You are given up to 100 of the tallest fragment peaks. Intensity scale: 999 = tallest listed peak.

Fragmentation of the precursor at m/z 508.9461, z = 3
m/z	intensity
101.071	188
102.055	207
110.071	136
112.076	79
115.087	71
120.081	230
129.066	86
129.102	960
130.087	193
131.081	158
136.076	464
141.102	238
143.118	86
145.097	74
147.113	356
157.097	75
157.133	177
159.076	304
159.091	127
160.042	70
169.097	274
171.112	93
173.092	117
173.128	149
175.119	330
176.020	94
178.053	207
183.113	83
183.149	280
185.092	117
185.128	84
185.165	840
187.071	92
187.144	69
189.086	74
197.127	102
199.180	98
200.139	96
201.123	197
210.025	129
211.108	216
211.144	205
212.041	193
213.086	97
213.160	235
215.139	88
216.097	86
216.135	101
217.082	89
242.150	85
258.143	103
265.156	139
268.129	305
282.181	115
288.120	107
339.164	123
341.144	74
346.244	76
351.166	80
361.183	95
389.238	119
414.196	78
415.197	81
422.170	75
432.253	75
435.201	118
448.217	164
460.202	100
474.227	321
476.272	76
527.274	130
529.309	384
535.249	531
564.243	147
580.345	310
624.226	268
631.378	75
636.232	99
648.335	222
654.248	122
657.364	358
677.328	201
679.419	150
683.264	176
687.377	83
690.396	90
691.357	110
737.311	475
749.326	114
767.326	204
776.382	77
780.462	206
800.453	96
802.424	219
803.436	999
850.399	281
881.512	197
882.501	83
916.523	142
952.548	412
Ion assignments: y1 +K (147.113); y3 +AK (346.244); y5 +AY (580.345); y6 +V (679.419); y7 +T (780.462); y8 +T (881.512); y9 +A (952.548); b2 +TG (159.076); b3 +E (288.120); b5 +TA (460.202); y1-H2O (129.102); y1-NH3 (130.087); y8-H2O++ (432.253); a2 (131.081); immonium E (102.055); immonium Y (136.076)
Top hit: TGETAIATTVAYAKK - 99%
Mods: none | Precursor mass error: -2.0 ppm | Backbone bonds with an ion: 10 of 14 | Neutral mass: 1523.816 Da | Residues the ladder does not order: T1-G2, T4-A5, A11-Y12, A13-K14

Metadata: Protease used: trypsin. Charge deconvolution was applied to those fragments whose charge was readable.